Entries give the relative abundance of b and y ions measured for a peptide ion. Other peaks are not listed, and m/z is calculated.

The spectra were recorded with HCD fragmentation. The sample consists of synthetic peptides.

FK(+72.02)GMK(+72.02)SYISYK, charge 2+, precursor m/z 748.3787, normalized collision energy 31
```
m/z: 147.113; Int: 80 y1
m/z: 310.176; Int: 13 y2
m/z: 348.192; Int: 41 b2
m/z: 397.208; Int: 56 y3
m/z: 405.213; Int: 32 b3
m/z: 480.755; Int: 3 y7++
m/z: 510.292; Int: 20 y4
m/z: 536.254; Int: 33 b4
m/z: 673.356; Int: 23 y5
m/z: 674.844; Int: 5 y10++
m/z: 760.388; Int: 34 y6
m/z: 823.402; Int: 4 b6
m/z: 960.504; Int: 40 y7
m/z: 1091.544; Int: 2 y8
m/z: 1099.549; Int: 3 b8
m/z: 1148.566; Int: 100 y9
m/z: 1186.581; Int: 5 b9
```

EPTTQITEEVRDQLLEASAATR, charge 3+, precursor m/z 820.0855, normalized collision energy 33
```
m/z: 175.119; Int: 10 y1
m/z: 227.103; Int: 3 b2
m/z: 276.167; Int: 2 y2
m/z: 347.204; Int: 1 y3
m/z: 418.241; Int: 3 y4
m/z: 429.198; Int: 2 b4
m/z: 505.273; Int: 6 y5
m/z: 557.257; Int: 3 b5
m/z: 576.310; Int: 17 y6
m/z: 665.857; Int: 7 y12++
m/z: 705.353; Int: 16 y7
m/z: 715.392; Int: 20 y13++
m/z: 771.388; Int: 2 b7
m/z: 779.913; Int: 13 y14++
m/z: 818.437; Int: 15 y8
m/z: 820.910; Int: 5 b14++
m/z: 844.434; Int: 23 y15++
m/z: 877.452; Int: 2 b15++
m/z: 894.958; Int: 100 y16++
m/z: 900.431; Int: 1 b8
m/z: 931.521; Int: 6 y9
m/z: 951.500; Int: 86 y17++
m/z: 1015.529; Int: 35 y18++
m/z: 1056.526; Int: 4 b19++
m/z: 1059.579; Int: 5 y10
m/z: 1066.053; Int: 18 y19++
m/z: 1116.577; Int: 20 y20++
m/z: 1165.103; Int: 1 y21++
m/z: 1174.606; Int: 3 y11
m/z: 1284.643; Int: 10 b11
```

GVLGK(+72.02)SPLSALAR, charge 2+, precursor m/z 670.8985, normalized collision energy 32
```
m/z: 157.097; Int: 43 b2
m/z: 175.119; Int: 34 y1
m/z: 246.156; Int: 13 y2
m/z: 270.181; Int: 14 b3
m/z: 327.203; Int: 7 b4
m/z: 359.240; Int: 3 y3
m/z: 364.227; Int: 3 y7++
m/z: 407.743; Int: 2 y8++
m/z: 430.277; Int: 8 y4
m/z: 491.782; Int: 2 b10++
m/z: 507.801; Int: 4 y9++
m/z: 517.309; Int: 9 y5
m/z: 527.319; Int: 10 b5
m/z: 583.843; Int: 3 b12++
m/z: 592.854; Int: 8 y11++
m/z: 614.351; Int: 6 b6
m/z: 630.393; Int: 5 y6
m/z: 642.388; Int: 3 y12++
m/z: 727.446; Int: 100 y7
m/z: 814.478; Int: 100 y8
m/z: 824.488; Int: 1 b8
m/z: 982.557; Int: 1 b10
m/z: 1014.594; Int: 20 y9
m/z: 1071.616; Int: 51 y10
m/z: 1184.700; Int: 8 y11
```

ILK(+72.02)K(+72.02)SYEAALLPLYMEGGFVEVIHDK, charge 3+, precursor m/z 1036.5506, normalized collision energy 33
```
m/z: 147.113; Int: 93 y1
m/z: 314.207; Int: 41 b4++
m/z: 399.199; Int: 77 y3
m/z: 427.292; Int: 40 b3
m/z: 512.283; Int: 36 y4
m/z: 740.394; Int: 56 y6
m/z: 867.432; Int: 42 y15++
m/z: 986.531; Int: 67 y8
m/z: 1043.552; Int: 51 y9
m/z: 1077.583; Int: 100 b8
m/z: 1100.573; Int: 68 y10
m/z: 1148.620; Int: 75 b9
m/z: 1229.616; Int: 63 y11
m/z: 1261.704; Int: 44 b10
m/z: 1360.657; Int: 44 y12
m/z: 1523.720; Int: 46 y13
m/z: 1733.857; Int: 93 y15
```

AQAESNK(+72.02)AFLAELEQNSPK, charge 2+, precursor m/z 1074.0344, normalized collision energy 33
```
m/z: 147.113; Int: 21 y1
m/z: 200.103; Int: 54 b2
m/z: 244.166; Int: 23 y2
m/z: 271.140; Int: 28 b3
m/z: 331.198; Int: 21 y3
m/z: 400.183; Int: 10 b4
m/z: 445.241; Int: 19 y4
m/z: 573.299; Int: 28 y5
m/z: 601.258; Int: 13 b6
m/z: 702.342; Int: 22 y6
m/z: 801.374; Int: 22 b7
m/z: 815.426; Int: 30 y7
m/z: 872.411; Int: 9 b8
m/z: 944.468; Int: 36 y8
m/z: 1015.505; Int: 81 y9
m/z: 1128.589; Int: 60 y10
m/z: 1275.658; Int: 100 y11
m/z: 1346.695; Int: 89 y12
m/z: 1546.811; Int: 26 y13
m/z: 1660.854; Int: 12 y14
m/z: 1747.886; Int: 16 y15
```

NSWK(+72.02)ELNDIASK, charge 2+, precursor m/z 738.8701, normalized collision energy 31
```
m/z: 147.113; Int: 80 y1
m/z: 202.082; Int: 29 b2
m/z: 234.145; Int: 56 y2
m/z: 305.182; Int: 49 y3
m/z: 388.162; Int: 61 b3
m/z: 418.266; Int: 17 y4
m/z: 533.293; Int: 39 y5
m/z: 586.783; Int: 1 b9++
m/z: 588.278; Int: 18 b4
m/z: 622.301; Int: 10 b10++
m/z: 647.336; Int: 54 y6
m/z: 717.320; Int: 17 b5
m/z: 760.420; Int: 46 y7
m/z: 889.463; Int: 100 y8
m/z: 1059.474; Int: 10 b8
m/z: 1089.579; Int: 58 y9
m/z: 1275.658; Int: 12 y10
```

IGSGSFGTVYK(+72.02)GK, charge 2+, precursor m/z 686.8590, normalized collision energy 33
```
m/z: 147.113; Int: 16 y1
m/z: 171.113; Int: 38 b2
m/z: 204.134; Int: 36 y2
m/z: 258.145; Int: 16 b3
m/z: 404.250; Int: 59 y3
m/z: 486.263; Int: 3 y8++
m/z: 567.314; Int: 72 y4
m/z: 630.317; Int: 3 y12++
m/z: 666.382; Int: 26 y5
m/z: 767.430; Int: 30 y6
m/z: 824.451; Int: 100 y7
m/z: 971.520; Int: 51 y8
m/z: 1058.552; Int: 26 y9
m/z: 1115.573; Int: 22 y10
m/z: 1202.605; Int: 21 y11
m/z: 1259.627; Int: 46 y12
```

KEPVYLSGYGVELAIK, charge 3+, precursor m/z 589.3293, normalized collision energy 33
```
m/z: 147.113; Int: 31 y1
m/z: 178.102; Int: 2 b3++
m/z: 258.145; Int: 17 b2
m/z: 260.197; Int: 36 y2
m/z: 309.168; Int: 1 b5++
m/z: 331.234; Int: 17 y3
m/z: 336.718; Int: 2 y6++
m/z: 355.198; Int: 2 b3
m/z: 365.710; Int: 2 b6++
m/z: 409.226; Int: 1 b7++
m/z: 444.318; Int: 21 y4
m/z: 446.761; Int: 6 y8++
m/z: 454.266; Int: 33 b4
m/z: 573.361; Int: 36 y5
m/z: 617.329; Int: 83 b5
m/z: 672.429; Int: 14 y6
m/z: 729.451; Int: 100 y7
m/z: 817.445; Int: 4 b7
m/z: 819.443; Int: 1 y15++
m/z: 874.467; Int: 31 b8
m/z: 892.514; Int: 22 y8
m/z: 949.535; Int: 27 y9
m/z: 1036.567; Int: 36 y10
m/z: 1094.552; Int: 5 b10
m/z: 1322.663; Int: 1 b12
```

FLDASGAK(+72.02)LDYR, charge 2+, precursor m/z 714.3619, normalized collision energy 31
```
m/z: 175.119; Int: 29 y1
m/z: 261.160; Int: 52 b2
m/z: 338.182; Int: 92 y2
m/z: 376.187; Int: 62 b3
m/z: 419.227; Int: 6 y6++
m/z: 431.719; Int: 2 b8++
m/z: 447.224; Int: 8 b4
m/z: 453.209; Int: 14 y3
m/z: 491.254; Int: 7 y8++
m/z: 526.772; Int: 1 y9++
m/z: 534.256; Int: 3 b5
m/z: 545.774; Int: 1 b10++
m/z: 566.293; Int: 17 y4
m/z: 591.277; Int: 1 b6
m/z: 627.306; Int: 3 b11++
m/z: 640.828; Int: 1 y11++
m/z: 662.314; Int: 3 b7
m/z: 766.409; Int: 20 y5
m/z: 837.446; Int: 17 y6
m/z: 862.430; Int: 4 b8
m/z: 894.468; Int: 64 y7
m/z: 975.515; Int: 1 b9
m/z: 981.500; Int: 76 y8
m/z: 1052.537; Int: 37 y9
m/z: 1167.564; Int: 100 y10
m/z: 1253.605; Int: 1 b11
m/z: 1280.648; Int: 7 y11
```

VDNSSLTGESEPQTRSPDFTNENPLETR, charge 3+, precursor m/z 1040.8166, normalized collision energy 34
```
m/z: 175.119; Int: 77 y1
m/z: 276.167; Int: 38 y2
m/z: 1001.485; Int: 100 y17++
m/z: 1202.554; Int: 32 y21++
m/z: 1220.591; Int: 56 y10
m/z: 1253.078; Int: 73 y22++
m/z: 1253.552; Int: 94 b23++
```

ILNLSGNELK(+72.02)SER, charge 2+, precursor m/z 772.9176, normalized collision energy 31
```
m/z: 175.119; Int: 31 y1
m/z: 227.175; Int: 59 b2
m/z: 304.162; Int: 8 y2
m/z: 341.218; Int: 98 b3
m/z: 391.194; Int: 34 y3
m/z: 417.222; Int: 2 y6++
m/z: 454.302; Int: 6 b4
m/z: 474.243; Int: 1 y7++
m/z: 541.334; Int: 4 b5
m/z: 546.270; Int: 1 y9++
m/z: 591.310; Int: 20 y4
m/z: 602.812; Int: 1 y10++
m/z: 659.833; Int: 1 y11++
m/z: 704.394; Int: 22 y5
m/z: 712.399; Int: 1 b7
m/z: 833.436; Int: 10 y6
m/z: 841.441; Int: 2 b8
m/z: 947.479; Int: 21 y7
m/z: 1004.501; Int: 59 y8
m/z: 1091.533; Int: 100 y9
m/z: 1204.617; Int: 33 y10
m/z: 1318.660; Int: 39 y11
m/z: 1431.744; Int: 4 y12
```